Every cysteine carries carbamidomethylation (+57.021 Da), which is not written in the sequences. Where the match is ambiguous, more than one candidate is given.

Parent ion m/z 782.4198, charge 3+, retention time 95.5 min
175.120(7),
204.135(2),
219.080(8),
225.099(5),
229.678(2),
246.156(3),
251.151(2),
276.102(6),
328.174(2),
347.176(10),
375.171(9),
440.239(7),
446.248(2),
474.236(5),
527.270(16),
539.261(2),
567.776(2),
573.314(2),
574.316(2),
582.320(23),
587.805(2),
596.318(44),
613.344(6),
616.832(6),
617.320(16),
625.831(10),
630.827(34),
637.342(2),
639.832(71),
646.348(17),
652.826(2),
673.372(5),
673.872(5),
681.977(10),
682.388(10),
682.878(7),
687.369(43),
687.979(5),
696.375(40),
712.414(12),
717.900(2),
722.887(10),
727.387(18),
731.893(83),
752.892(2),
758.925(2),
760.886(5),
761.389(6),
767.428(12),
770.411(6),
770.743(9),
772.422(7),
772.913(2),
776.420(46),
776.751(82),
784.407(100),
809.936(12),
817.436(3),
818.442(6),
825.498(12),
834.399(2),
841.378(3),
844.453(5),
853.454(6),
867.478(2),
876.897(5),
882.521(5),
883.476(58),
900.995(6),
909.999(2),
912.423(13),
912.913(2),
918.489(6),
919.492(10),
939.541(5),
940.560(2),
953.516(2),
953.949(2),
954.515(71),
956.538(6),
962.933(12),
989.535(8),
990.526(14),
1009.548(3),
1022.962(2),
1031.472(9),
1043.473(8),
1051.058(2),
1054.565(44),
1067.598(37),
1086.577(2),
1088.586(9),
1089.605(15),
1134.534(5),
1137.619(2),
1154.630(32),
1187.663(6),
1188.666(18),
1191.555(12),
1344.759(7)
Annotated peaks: 784.407 (y8), 731.893 (b15^2+), 776.751 (parent-17^3+), 639.832 (b13^2+), 954.515 (y10), 883.476 (y9), 776.420 (parent-18^3+), 1054.565 (b11), 596.318 (b12^2+), 687.369 (b14-18^2+), 696.375 (b14^2+), 1067.598 (y11), 630.827 (b13-18^2+), 1154.630 (y12), 727.387 (y7), 646.348 (y13^2+), 527.270 (y5), 712.414 (b7), 809.936 (b17^2+), 825.498 (b8), 722.887 (b15-18^2+), 772.422 (b16-18^2+), 175.120 (y1), 440.239 (y4), 613.344 (b6), 853.454 (b18^2+), 761.389 (y16^2+ isotope), 900.995 (b19-18^2+), 844.453 (b18-18^2+), 939.541 (b10), 882.521 (b9), 225.099 (int HS), 760.886 (y16^2+), 246.156 (y2), 1009.548 (y21^2+), 817.436 (y17^2+), 328.174 (b3), 772.913 (b16-17^2+), 637.342 (y13-18^2+), 587.805 (b12-17^2+), 953.516 (b20^2+), 909.999 (b19^2+)
Sequences that fit:
1. NGRVSVVLGGDHSLAVGSISGHAR	confident
Mods: none; Elemental formula: C98H165N35O32; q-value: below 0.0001; Protein: Arginase-1 (Arg1, Q61176); Residues: 90-113; Precursor neutral mass: 2344.238 Da
Likely interfering peptide: AM[Oxidation]GVVVATGVNTEIGK (2+, m/z 781.42): 204.135 (y2), 219.080 (b2), 276.102 (b3), 375.171 (b4), 474.236 (b5), 918.489 (y9), 989.535 (y10), 1187.663 (y12)

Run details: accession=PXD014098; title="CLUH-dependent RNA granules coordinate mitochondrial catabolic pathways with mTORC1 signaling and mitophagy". Sample origin: Mus musculus. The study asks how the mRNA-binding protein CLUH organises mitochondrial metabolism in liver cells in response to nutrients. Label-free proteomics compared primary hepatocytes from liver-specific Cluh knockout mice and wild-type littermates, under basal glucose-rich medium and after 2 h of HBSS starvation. Sample details: material: primary hepatocytes; genotype: liver-specific Cluh knockout. The peptides result from digestion with trypsin. MS/MS on Q Exactive, fragmentation by HCD.